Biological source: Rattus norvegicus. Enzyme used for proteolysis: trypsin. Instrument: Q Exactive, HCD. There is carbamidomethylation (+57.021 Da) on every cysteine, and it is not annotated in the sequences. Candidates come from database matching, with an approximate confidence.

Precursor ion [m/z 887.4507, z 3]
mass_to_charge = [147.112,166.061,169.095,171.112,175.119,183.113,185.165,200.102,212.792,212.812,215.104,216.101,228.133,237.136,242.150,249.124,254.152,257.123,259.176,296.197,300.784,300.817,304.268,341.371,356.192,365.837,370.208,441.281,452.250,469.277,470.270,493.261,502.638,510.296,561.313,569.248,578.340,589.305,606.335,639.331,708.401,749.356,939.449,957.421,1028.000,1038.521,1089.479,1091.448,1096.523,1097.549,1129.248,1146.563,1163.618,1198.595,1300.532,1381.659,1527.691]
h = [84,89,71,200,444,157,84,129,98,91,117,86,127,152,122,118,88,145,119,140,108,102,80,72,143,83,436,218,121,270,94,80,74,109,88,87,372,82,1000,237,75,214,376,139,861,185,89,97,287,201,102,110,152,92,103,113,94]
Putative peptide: LGAQVHPFVVDCSQREEIYSAVR, probable, 90%
Mods: only the fixed ones
Elemental formula: C116H182N34O36S
Theoretical neutral mass: 2659.3177 Da
Bonds covered: 8 of 22
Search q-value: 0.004
Neutral mass: 2659.330 Da
Order not fixed by the main ion series: L1-G2, P7-D11, C12-E17, I18-V22
Fragment annotation: {"175.119": "y1", "708.401": "y6", "749.356": "y12(2+)", "1028.000": "y17(2+)", "1096.523": "y18(2+)", "171.112": "b2", "242.150": "b3", "370.208": "b4", "469.277": "b5", "606.335": "b6", "1163.618": "b11", "452.250": "b5-NH3", "589.305": "b6-NH3", "441.281": "a5", "578.340": "a6", "200.102": "int(AQ)", "215.104": "int(VD)", "228.133": "int(QV)", "237.136": "int(VH)", "257.123": "int(GAQ)", "356.192": "int(GAQV)"}